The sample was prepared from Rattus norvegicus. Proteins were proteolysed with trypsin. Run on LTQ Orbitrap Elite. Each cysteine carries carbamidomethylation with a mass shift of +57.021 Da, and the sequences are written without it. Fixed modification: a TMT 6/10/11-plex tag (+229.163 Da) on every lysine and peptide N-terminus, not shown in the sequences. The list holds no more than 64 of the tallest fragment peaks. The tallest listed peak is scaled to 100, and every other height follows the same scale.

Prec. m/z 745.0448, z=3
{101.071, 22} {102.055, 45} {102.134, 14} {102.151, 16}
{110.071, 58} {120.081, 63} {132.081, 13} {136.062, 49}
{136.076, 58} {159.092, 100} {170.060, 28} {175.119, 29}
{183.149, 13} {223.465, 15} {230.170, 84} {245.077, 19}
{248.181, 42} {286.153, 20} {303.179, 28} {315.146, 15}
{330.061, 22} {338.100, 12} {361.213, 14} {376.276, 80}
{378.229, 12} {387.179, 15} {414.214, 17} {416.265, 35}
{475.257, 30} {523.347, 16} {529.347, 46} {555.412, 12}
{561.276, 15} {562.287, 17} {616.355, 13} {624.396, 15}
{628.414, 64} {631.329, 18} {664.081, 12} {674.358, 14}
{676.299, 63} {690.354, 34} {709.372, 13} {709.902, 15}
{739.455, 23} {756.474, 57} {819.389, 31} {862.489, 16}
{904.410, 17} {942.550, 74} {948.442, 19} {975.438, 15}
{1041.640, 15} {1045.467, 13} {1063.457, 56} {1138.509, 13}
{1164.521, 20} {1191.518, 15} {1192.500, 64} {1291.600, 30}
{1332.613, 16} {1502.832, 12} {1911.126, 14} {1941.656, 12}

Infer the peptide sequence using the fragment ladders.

Precursor m/z 745.0448, charge 3+, neutral mass 2232.113 Da.

Beginning at water plus a proton (19.018), read the y ions from the C-terminus:
y1 175.119: +156.101 = R
y 303.179: +128.060 = a mass that would fit Q, or A + G
y 416.265: +113.086 = L/I
y 529.347: +113.082 = L/I
y 628.414: +99.067 = V
y 756.474: +128.060 = Q
y 942.550: +186.076 = W
Step from the final y ion to the whole peptide (MH+): 1290.57 = an open gap

b ions, from the N-terminus, starting at a proton (1.007):
b1 361.213: +360.206 = M with the terminal +229.16
b2 475.257: +114.044 = N
b3 562.287: +87.030 = S
b4 690.354: +128.067 = Q
b5 819.389: +129.035 = E
b6 948.442: +129.053 = E
b7 1063.457: +115.015 = D
b8 1192.500: +129.043 = E

Joining the ladders at b 1192.500 and y 942.550: 99.08 = V

These steps get as far as MNSQEEDEVWQVLL[gap 128.060]R, leaving the gaps open. L is written for L/I.

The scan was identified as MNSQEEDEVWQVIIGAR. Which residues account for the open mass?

GA accounts for the 128.060 gap (calc. 128.059).
Its calculated mass is 2232.105 Da, and the precursor gives 2232.113.

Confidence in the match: firm, 99%
Marked peaks: [(175.119, "y1"), (303.179, "y3"), (416.265, "y4"), (529.347, "y5"), (628.414, "y6"), (756.474, "y7"), (942.550, "y8"), (1041.640, "y9"), (361.213, "b1"), (475.257, "b2"), (562.287, "b3"), (690.354, "b4"), (819.389, "b5"), (948.442, "b6"), (1063.457, "b7"), (1192.500, "b8"), (286.153, "y3-NH3"), (739.455, "y7-NH3"), (245.077, "internal-ED"), (315.146, "internal-WQ"), (414.214, "internal-VWQ"), (101.071, "immonium Q"), (102.055, "immonium E"), (159.092, "immonium W"), (230.170, "tag ion")]